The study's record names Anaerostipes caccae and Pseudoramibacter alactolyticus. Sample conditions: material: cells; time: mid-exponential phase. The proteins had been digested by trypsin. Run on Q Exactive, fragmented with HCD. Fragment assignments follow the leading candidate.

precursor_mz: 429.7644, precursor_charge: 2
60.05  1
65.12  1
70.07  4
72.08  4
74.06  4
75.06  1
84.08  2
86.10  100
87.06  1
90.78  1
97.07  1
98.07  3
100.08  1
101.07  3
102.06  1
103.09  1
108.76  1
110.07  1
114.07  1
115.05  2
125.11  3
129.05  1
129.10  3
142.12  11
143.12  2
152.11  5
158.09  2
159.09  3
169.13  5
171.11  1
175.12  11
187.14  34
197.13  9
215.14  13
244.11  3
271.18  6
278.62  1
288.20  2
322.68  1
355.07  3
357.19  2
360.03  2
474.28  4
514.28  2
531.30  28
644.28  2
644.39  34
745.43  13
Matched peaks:
imm(T): 74.06
imm(L/I): 86.10
internal LG-CO: 143.12
y1-NH3: 158.09
imm(W): 159.09
internal LG: 171.11
y1: 175.12
a2: 187.14
b2-H2O: 197.13
b2: 215.14
internal GW: 244.11
y2-NH3: 271.18
y2: 288.20
internal LGW: 357.19
y3: 474.28
y4-NH3: 514.28
y4: 531.30
y5: 644.39
y6: 745.43
Hits:
1. LTLGWIR	secure, 99%
Modifications: none | Formula: C41H67N11O9 | Error: +2.2 ppm | Source protein: Inosine 5-monophosphate dehydrogenase (HMP0721_0243, E6ME10) | Location: 272-278 | Order not shown by the fragments: none